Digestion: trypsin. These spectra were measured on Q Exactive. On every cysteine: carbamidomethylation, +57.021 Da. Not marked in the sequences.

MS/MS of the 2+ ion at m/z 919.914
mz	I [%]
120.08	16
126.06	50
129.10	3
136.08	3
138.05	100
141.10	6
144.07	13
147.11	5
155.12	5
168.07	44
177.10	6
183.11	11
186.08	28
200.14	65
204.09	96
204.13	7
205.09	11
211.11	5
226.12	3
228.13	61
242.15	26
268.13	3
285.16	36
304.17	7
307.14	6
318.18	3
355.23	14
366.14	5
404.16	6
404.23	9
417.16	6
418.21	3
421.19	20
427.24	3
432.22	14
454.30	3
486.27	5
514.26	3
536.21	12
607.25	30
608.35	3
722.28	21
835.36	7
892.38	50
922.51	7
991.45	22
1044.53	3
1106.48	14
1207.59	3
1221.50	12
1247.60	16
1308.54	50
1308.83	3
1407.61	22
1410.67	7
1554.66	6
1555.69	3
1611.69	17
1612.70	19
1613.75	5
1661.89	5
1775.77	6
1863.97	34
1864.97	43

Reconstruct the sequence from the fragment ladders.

Precursor m/z 919.914 at 2+ works out to 1837.813 Da neutral mass.

Reading from the C-terminal end, the y series starts at water plus a proton (19.018):
y1 147.11: +128.09 = K
y2 307.14: +160.03 = C(+57.02)
y3 421.19: +114.05 = N
y4 536.21: +115.02 = D
y5 607.25: +71.04 = A
y6 722.28: +115.03 = D
y7 835.36: +113.08 = L/I
y8 892.38: +57.02 = G
y9 991.45: +99.07 = V
y10 1106.48: +115.03 = D
y11 1221.50: +115.02 = D
y12 1308.54: +87.04 = S
y13 1407.61: +99.07 = V
y14 1554.66: +147.05 = F
y15 1611.69: +57.03 = G
Subtract the last y ion from the whole peptide (MH+): 227.13 = a gap that fits A + R, or L/I + N, or Q + V (order open)

b ladder as read from the N-terminus, with a proton (1.007) as the base:
b2 228.13: +227.12 = a gap that fits A + R, or L/I + N, or Q + V (order open)
b3 285.16: +57.03 = G
b4 432.22: +147.06 = F

Putting the steps together: [227.12 Da]GFVSDDVGLDADNCK. This is not a full sequence. L = Leu or Ile.

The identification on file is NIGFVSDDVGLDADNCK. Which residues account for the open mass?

NI weighs 227.127, for the gap of 227.12.
Its calculated mass is 1837.815 Da, and the precursor gives 1837.813.

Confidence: 99%
Annotation:
120.08  immonium F
129.10  y1-H2O
147.11  y1
200.14  a2
211.11  b2-NH3
228.13  b2
268.13  b3-NH3
285.16  b3
304.17  GFV internal
307.14  y2
318.18  IGF internal
404.16  y3-NH3
404.23  a4
417.16  VSDD internal
421.19  y3
432.22  b4
514.26  b5-NH3
536.21  y4
607.25  y5
722.28  y6
835.36  y7
892.38  y8
991.45  y9
1106.48  y10
1221.50  y11
1308.54  y12
1407.61  y13
1554.66  y14
1611.69  y15
1612.70  y15 M+1